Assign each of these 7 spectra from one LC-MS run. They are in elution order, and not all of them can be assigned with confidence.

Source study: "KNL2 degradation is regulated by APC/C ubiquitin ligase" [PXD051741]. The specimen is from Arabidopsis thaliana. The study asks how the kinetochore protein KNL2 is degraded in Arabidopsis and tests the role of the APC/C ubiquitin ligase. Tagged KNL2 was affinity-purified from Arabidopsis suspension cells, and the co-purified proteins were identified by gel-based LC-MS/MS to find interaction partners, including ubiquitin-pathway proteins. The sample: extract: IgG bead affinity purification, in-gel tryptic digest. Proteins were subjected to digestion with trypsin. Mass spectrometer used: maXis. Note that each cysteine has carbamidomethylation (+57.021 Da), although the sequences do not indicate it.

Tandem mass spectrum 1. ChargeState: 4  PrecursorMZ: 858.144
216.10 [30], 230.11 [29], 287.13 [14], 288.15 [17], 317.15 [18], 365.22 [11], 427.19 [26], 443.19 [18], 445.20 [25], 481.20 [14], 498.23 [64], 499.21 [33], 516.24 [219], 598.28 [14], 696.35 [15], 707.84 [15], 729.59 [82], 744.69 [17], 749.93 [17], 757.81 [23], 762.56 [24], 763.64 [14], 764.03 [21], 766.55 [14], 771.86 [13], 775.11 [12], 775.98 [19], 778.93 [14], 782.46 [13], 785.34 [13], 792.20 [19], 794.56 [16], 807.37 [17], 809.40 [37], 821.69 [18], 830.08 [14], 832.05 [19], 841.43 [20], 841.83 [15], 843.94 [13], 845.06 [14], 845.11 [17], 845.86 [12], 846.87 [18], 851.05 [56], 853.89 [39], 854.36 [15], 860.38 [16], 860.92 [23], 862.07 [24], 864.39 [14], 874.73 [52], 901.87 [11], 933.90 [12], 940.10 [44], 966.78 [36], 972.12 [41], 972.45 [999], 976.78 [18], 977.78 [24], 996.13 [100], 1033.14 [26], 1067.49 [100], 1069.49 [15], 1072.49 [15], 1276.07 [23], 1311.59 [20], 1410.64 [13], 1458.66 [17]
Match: TQSQAPPVAPTQNASSHNSSQNHSQSSENRPR
Probability: 0.60
Peak annotations:
- b2, 230.11
- internal-SQA, 287.13
- b3, 317.15
- internal-APPV, 365.22
- b4-18, 427.19
- b4, 445.20
- b5-18, 498.23
- b5-17, 499.21
- b5, 516.24
- y14^2+, 807.37
- b8, 809.40
- parent-17^4+, 853.89
- y15^2+, 864.39
- y27^3+, 972.12
- y30^3+, 1067.49

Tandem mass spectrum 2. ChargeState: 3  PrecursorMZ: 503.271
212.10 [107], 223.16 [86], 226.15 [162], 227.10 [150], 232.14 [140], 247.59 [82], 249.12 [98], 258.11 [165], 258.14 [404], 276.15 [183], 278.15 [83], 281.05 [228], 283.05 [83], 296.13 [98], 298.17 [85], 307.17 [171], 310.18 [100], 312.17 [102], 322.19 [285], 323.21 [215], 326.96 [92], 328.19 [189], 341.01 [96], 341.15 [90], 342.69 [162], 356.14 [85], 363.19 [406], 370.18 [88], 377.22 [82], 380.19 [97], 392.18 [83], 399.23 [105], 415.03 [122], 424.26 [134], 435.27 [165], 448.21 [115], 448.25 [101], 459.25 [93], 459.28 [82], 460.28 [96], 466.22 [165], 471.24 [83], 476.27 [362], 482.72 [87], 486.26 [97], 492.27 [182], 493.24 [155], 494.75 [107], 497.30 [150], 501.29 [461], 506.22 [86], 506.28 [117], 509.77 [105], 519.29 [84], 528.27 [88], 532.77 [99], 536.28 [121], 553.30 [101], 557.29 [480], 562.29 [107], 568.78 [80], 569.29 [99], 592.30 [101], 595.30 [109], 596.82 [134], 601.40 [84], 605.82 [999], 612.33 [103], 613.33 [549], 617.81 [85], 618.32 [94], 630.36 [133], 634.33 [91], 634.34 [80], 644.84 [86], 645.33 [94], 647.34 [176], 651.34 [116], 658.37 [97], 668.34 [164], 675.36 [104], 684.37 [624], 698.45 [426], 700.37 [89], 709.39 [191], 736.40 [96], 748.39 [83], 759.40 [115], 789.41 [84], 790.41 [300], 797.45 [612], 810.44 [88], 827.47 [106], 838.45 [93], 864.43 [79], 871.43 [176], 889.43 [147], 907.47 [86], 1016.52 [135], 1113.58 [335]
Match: no peptide assigned

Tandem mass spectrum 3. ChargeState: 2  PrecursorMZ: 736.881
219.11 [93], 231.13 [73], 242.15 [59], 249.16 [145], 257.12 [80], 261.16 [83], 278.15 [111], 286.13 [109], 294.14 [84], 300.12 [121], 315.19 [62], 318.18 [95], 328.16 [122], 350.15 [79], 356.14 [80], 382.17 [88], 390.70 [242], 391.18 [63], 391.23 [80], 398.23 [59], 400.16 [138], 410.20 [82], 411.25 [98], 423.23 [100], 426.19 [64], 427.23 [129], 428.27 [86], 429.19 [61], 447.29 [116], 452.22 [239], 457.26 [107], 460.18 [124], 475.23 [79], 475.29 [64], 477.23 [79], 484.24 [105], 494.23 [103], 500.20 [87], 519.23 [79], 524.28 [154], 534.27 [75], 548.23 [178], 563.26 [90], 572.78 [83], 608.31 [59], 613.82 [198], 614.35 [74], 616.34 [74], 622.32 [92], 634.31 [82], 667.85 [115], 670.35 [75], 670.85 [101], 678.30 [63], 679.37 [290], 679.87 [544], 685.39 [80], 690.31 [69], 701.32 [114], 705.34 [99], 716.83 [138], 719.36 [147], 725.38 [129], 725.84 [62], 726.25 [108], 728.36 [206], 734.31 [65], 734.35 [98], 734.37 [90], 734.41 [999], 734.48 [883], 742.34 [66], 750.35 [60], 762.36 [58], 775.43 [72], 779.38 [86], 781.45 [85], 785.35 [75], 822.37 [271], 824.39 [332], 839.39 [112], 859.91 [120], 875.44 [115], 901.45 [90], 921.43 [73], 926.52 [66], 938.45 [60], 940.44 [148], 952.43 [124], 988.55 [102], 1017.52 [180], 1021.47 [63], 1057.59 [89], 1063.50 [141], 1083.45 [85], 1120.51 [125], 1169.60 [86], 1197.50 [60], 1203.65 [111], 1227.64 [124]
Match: DHFFQLAWRPR
Probability: 0.80
Peak annotations:
- y6-17^2+, 391.23
- b3, 400.16
- y3-17, 411.25
- y3, 428.27
- y4, 614.35
- y10-17^2+, 670.85
- y10^2+, 679.37
- y5, 685.39
- parent-17^2+, 728.36
- y6-17, 781.45
- y7, 926.52
- y9-17, 1203.65

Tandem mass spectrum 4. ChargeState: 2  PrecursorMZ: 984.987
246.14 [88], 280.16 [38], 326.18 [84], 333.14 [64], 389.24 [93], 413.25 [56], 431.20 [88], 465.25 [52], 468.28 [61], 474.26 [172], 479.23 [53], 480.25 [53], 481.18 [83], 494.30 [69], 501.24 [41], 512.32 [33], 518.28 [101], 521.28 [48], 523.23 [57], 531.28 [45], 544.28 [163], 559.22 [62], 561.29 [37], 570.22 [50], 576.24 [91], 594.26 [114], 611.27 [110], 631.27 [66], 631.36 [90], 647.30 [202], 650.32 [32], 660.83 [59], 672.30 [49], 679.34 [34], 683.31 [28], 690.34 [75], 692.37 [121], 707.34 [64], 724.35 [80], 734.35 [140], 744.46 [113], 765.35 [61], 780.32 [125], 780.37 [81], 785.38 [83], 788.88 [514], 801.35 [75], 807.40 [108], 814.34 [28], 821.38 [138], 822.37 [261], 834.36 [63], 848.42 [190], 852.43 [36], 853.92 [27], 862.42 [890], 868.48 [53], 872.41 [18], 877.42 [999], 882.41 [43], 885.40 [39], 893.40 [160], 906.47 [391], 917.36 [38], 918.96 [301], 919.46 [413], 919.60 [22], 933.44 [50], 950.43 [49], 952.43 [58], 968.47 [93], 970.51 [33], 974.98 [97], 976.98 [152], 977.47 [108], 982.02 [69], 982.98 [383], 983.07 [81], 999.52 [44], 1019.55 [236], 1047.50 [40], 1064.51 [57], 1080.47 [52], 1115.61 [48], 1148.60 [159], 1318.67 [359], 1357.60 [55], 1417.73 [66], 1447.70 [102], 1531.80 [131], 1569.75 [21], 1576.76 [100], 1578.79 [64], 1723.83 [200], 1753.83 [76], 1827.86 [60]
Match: TIPSLVEQMSFSSSPETK isolated at M+1
Probability: 0.99
Intensity explained: 15%
Bonds covered: 7 of 17
Residues whose order the peaks leave open: T1-I2, P3-S4, L5-V6, E7-Q8, S10-S13, P15-K18
Peak annotations:
- y4, 474.26
- b5-18, 494.30
- y5, 561.29
- y14^2+, 785.38
- b8, 868.48
- y16^2+, 877.42
- y9-17, 952.43
- b9, 999.52
- y12, 1357.60
- y14, 1569.75
- y16, 1753.83

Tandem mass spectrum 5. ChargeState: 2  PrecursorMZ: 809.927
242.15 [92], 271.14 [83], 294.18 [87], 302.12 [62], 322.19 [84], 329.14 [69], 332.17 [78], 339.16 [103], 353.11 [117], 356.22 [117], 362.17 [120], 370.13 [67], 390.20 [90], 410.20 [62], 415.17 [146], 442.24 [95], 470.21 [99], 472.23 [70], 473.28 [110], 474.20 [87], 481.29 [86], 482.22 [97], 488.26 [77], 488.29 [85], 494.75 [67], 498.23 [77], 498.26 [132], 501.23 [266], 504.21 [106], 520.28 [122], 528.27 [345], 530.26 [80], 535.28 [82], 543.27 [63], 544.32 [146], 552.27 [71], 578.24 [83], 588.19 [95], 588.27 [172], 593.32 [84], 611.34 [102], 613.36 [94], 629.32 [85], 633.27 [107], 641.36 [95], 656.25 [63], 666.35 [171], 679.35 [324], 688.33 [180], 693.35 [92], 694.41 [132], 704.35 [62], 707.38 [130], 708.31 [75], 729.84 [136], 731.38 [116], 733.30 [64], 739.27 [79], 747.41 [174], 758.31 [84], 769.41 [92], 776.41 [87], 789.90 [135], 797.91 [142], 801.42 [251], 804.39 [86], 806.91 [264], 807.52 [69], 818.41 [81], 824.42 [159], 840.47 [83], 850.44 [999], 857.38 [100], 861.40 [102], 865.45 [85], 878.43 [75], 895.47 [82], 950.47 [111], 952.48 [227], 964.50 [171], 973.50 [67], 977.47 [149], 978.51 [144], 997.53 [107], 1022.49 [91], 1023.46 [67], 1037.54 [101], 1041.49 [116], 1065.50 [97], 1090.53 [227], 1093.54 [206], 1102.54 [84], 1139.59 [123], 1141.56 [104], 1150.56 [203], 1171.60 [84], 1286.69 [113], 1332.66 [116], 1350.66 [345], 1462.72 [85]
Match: [+42.0106]-LISGDLQPSSGTVFR
Probability: 0.85
Intensity explained: 23%
Bonds covered: 7 of 14
Residues whose order the peaks leave open: L1-I2, G4-D5, P8-S9, S10-V13, F14-R15
Peak annotations:
- y2, 322.19
- internal-PSSG, 329.14
- b3, 356.22
- b5, 528.27
- a6, 613.36
- b6, 641.36
- y6, 666.35
- b7, 769.41
- parent-17^2+, 801.42
- y8, 850.44
- y9, 978.51
- y13-18, 1332.66
- y13, 1350.66

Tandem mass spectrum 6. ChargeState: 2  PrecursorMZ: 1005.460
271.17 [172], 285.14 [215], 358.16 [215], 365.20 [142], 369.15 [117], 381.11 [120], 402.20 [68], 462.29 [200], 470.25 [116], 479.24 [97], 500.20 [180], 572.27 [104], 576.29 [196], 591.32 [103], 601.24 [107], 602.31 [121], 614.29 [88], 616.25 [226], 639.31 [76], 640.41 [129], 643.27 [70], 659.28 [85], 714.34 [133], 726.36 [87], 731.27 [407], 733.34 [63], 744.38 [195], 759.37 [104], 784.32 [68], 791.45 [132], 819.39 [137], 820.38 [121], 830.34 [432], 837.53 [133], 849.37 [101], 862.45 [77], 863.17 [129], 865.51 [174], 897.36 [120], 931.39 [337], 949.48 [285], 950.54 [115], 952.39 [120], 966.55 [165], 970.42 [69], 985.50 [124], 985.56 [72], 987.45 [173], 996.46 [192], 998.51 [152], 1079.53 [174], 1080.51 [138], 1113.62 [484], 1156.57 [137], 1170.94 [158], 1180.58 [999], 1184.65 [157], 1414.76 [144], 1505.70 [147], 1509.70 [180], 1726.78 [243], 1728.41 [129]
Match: [+42.0106]-IEDTDDVTEEMVETTLK
Probability: 0.90
Intensity explained: 32%
Bonds covered: 7 of 16
Residues whose order the peaks leave open: I1-E2, D3-T4, E9-E13, T14-K17
Peak annotations:
- b2, 285.14
- y4, 462.29
- b5, 616.25
- b6, 731.27
- b7, 830.34
- b8, 931.39
- parent-18^2+, 996.46
- y9, 1079.53
- y10, 1180.58
- y13, 1509.70

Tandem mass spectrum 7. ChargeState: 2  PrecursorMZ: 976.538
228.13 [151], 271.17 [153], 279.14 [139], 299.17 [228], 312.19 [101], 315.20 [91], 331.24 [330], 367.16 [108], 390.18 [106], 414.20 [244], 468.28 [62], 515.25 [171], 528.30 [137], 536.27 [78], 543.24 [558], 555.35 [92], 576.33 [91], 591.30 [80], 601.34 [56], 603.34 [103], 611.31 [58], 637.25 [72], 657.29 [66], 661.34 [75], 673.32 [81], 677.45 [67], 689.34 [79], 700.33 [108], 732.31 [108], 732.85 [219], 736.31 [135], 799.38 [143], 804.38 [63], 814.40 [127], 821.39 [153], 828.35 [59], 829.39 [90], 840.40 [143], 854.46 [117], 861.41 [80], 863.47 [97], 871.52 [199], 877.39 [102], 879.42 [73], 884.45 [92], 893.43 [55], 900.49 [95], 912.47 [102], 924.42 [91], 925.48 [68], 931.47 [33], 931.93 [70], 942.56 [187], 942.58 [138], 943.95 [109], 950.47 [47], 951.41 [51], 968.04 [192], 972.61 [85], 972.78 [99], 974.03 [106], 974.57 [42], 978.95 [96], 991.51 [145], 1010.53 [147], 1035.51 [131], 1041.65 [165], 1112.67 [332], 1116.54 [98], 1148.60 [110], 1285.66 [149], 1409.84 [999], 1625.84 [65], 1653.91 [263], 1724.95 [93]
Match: NLADEPSLAVAVNN[+0.9840]LVALK
Probability: 0.50
Lower-ranked matches: NLADEPSLAVAVN[+0.9840]NLVALK [0.45]
These differ only in where the modification sits.
Peak annotations (best match):
- b2, 228.13
- a3, 271.17
- b3, 299.17
- y3, 331.24
- b4, 414.20
- internal-PSLAV, 468.28
- b5, 543.24
- b8, 840.40
- y17-17^2+, 854.46
- y8, 871.52
- b9-18, 893.43
- y9, 942.56
- parent-17^2+, 968.04
- b10, 1010.53
- y10, 1041.65
- y11, 1112.67
- y14, 1409.84
- y16, 1653.91
- y17, 1724.95